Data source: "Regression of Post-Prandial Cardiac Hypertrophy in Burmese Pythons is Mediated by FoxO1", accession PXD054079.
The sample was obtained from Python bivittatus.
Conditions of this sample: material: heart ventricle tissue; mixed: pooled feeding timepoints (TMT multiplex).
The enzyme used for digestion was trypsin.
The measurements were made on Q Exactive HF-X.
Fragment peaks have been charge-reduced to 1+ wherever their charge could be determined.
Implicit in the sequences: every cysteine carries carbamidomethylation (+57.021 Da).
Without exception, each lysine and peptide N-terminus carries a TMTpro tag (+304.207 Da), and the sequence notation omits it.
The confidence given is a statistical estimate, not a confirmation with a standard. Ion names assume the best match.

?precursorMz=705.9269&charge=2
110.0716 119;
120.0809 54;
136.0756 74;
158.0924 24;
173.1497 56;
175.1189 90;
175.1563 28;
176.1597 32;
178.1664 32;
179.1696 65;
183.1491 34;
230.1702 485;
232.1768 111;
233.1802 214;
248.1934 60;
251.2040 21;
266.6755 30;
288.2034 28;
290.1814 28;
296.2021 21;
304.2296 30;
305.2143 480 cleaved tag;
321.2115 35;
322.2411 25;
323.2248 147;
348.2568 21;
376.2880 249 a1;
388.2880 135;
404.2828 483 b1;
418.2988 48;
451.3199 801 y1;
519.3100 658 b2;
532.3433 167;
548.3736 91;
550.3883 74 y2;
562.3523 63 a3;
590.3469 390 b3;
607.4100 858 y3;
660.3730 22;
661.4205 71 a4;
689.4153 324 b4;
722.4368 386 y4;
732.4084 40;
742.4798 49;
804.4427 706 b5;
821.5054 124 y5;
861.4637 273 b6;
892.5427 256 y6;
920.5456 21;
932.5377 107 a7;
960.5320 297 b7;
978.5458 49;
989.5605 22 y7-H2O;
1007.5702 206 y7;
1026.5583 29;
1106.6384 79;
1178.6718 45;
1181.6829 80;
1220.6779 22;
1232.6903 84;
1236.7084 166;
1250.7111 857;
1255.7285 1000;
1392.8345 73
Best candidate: VDAVDGVK
Certainty: confident
Could also be: none close
Chemical formula: C50[13C]14H109N11[15N]4O19
Precursor mass error: +1.2 ppm
Taxon: Python bivittatus
Observed mass: 1409.839 Da
Order not fixed by the main ion series: none